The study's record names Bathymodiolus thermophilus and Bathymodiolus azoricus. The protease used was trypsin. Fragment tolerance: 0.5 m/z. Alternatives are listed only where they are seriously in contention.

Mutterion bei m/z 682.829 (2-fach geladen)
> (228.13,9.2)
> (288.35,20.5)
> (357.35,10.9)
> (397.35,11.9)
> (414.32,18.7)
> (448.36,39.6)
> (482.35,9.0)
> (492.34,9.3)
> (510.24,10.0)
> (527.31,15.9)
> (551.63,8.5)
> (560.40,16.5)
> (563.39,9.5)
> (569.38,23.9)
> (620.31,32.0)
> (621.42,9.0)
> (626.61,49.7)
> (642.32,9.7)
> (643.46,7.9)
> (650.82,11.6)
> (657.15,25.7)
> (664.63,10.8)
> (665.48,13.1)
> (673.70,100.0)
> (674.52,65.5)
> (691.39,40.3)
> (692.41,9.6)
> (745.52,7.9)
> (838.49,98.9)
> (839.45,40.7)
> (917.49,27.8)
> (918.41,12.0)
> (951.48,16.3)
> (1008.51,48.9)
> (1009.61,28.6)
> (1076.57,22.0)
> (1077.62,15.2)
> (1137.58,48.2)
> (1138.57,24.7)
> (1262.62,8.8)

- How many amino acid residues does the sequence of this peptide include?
  Residues: 13.

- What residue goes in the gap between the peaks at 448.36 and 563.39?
  The spacing comes out at 115.03. That corresponds to aspartate (D), residue mass 115.03.

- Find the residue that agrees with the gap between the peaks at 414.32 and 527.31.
  The separation is 112.99, consistent with leucine or isoleucine (L/I) at residue mass 113.08.

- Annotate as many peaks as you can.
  [(228.13, "b2"), (357.35, "b3"), (397.35, "b4-NH3"), (414.32, "b4"), (448.36, "y4"), (510.24, "b5-NH3"), (527.31, "b5"), (560.40, "y11-H2O++"), (563.39, "y5"), (569.38, "y11++"), (620.31, "y6"), (621.42, "y6 isotope"), (626.61, "y12++"), (673.70, "parent-H2O++"), (691.39, "y7"), (692.41, "y7 isotope"), (745.52, "b7"), (838.49, "y8"), (839.45, "y8 isotope"), (917.49, "b9"), (918.41, "b9 isotope"), (951.48, "y9"), (1008.51, "y10"), (1009.61, "y10 isotope"), (1137.58, "y11"), (1138.57, "y11 isotope")]

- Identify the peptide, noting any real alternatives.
  INEGIM(+15.99)AGDGPFK (99%)